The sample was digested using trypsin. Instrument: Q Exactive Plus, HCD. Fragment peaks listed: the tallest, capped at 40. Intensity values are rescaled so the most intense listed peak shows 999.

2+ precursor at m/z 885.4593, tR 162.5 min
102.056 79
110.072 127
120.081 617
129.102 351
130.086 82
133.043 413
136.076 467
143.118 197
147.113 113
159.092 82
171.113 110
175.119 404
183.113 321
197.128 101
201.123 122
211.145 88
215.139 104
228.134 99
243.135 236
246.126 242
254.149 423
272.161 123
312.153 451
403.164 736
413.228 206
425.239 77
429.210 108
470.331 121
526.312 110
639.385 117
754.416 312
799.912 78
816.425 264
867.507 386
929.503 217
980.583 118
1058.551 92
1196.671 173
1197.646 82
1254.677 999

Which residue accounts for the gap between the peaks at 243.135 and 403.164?
Taking the difference yields 160.029, in agreement with cysteine (C) with carbamidomethylation, residue mass 160.031.

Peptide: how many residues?
15 residues long.

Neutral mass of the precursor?
M = (m/z − 1.00728) × 2 = 1768.904 Da.

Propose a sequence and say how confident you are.
LEC(+57.02)LPVELGEC(+57.02)PLLK
Conf.: almost certain, 99%

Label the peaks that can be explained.
- 1254.677: y11
- 403.164: b3
- 133.043: immonium C(cam)
- 129.102: y1-H2O
- 816.425: y7
- 243.135: b2
- 929.503: y8
- 470.331: y4
- 147.113: y1
- 215.139: a2
- 1058.551: y9
- 130.086: y1-NH3
- 102.056: immonium E